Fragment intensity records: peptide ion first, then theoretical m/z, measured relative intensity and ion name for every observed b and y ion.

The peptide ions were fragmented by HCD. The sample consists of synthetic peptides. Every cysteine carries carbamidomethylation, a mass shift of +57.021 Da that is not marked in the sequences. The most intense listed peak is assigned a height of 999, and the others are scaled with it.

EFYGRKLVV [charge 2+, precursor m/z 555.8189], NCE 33
118.086 70 y1
217.155 230 y2
277.118 200 b2
336.232 10 y6^2
417.763 170 y7^2
447.745 180 b7^2
458.334 20 y4
491.298 170 y8^2
497.279 230 b8^2
614.435 30 y5
653.304 50 b5
671.456 480 y6
781.399 230 b6
834.520 999 y7
894.483 220 b7
981.588 90 y8
993.552 70 b8

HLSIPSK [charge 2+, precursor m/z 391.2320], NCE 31
147.113 320 y1
234.145 220 y2
251.150 669 b2
331.198 999 y3
338.182 220 b3
444.282 40 y4
451.266 390 b4
531.314 190 y5
635.351 130 b6
644.398 180 y6

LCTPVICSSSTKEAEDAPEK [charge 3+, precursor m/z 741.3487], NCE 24
147.113 20 y1
274.122 350 b2
373.208 40 y3
375.170 150 b3
444.245 80 y4
559.272 20 y5
689.820 10 y13^2
769.836 70 y14^2
826.378 100 y15^2
875.912 50 y16^2
888.395 20 y8
924.438 999 y17^2
974.962 809 y18^2
1054.977 80 y19^2

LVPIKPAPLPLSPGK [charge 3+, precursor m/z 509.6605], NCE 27
147.113 10 y1
213.160 270 b2
299.682 320 y6^2
301.187 130 y3
360.244 20 b7^2
388.219 70 y4
404.750 20 y8^2
488.795 20 y10^2
501.303 40 y5
552.842 230 y11^2
598.356 529 y6
609.384 20 y12^2
657.911 999 y13^2
707.445 10 y14^2
711.440 20 y7
808.493 60 y8
879.530 10 y9
976.583 450 y10
1104.678 30 y11

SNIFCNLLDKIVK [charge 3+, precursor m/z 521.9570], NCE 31
147.113 180 y1
202.082 799 b2
246.181 130 y2
301.697 10 y5^2
315.166 100 b3
358.239 20 y6^2
359.265 30 y3
414.781 20 y7^2
462.235 10 b4
471.803 50 y8^2
487.360 130 y4
551.818 729 y9^2
602.387 130 y5
603.303 10 b10^2
625.352 999 y10^2
681.894 460 y11^2
715.471 240 y6
738.916 50 y12^2
828.555 110 y7
942.598 190 y8
1102.629 120 y9
1249.697 20 y10

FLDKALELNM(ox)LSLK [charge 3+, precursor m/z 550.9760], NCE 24
147.113 80 y1
260.197 50 y2
261.160 220 b2
304.178 10 y5^2
344.705 30 b6^2
347.229 110 y3
361.199 100 y6^2
376.187 20 b3
409.226 160 b7^2
417.741 150 y7^2
460.313 130 y4
465.768 50 b8^2
482.263 20 y8^2
504.282 10 b4
522.790 60 b9^2
575.319 50 b5
596.308 100 b10^2
607.348 170 y5
638.371 60 y11^2
652.850 20 b11^2
688.403 130 b6
695.884 999 y12^2
721.391 490 y6
752.426 390 y13^2
817.445 430 b7
834.475 220 y7
930.529 80 b8
963.518 70 y8
1044.572 20 b9
1076.602 30 y9
1147.639 30 y10
1191.608 10 b10

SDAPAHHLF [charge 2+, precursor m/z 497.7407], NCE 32
166.086 210 y1
203.066 999 b2
274.103 180 b3
279.170 90 y2
358.659 40 b7^2
361.193 849 y6^2
371.156 30 b4
396.711 310 y7^2
416.229 270 y3
454.225 50 y8^2
553.288 210 y4
624.325 190 y5
716.311 210 b7
721.378 689 y6
792.415 170 y7
907.442 40 y8

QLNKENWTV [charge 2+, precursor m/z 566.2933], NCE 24
118.086 230 y1
219.134 999 y2
242.150 230 b2
405.213 77 y3
457.230 230 b7^2
502.264 77 y8^2
507.754 768 b8^2
727.373 154 b6
890.437 538 y7
913.453 538 b7
1014.500 77 b8

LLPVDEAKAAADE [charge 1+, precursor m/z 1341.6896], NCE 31
227.175 70 b2
324.228 100 b3
604.294 559 y6
667.366 170 b6
675.331 310 y7
738.403 260 b7
804.373 170 y8
866.498 110 b8
937.535 999 b9
1008.572 659 b10
1079.609 280 b11
1115.521 619 y11
1194.636 200 b12

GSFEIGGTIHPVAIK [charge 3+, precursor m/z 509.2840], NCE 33
145.061 130 b2
147.113 539 y1
260.197 210 y2
264.181 20 y5^2
292.129 80 b3
331.234 170 y3
332.711 100 y6^2
389.253 50 y7^2
421.172 170 b4
430.302 60 y4
439.777 60 y8^2
468.287 160 y9^2
496.798 999 y10^2
527.355 739 y5
534.256 20 b5
553.340 669 y11^2
617.861 120 y12^2
648.299 10 b7
664.414 330 y6
690.370 70 b14^2
691.396 50 y13^2
777.498 90 y7
878.546 40 y8
935.567 60 y9
992.589 330 y10
1105.673 40 y11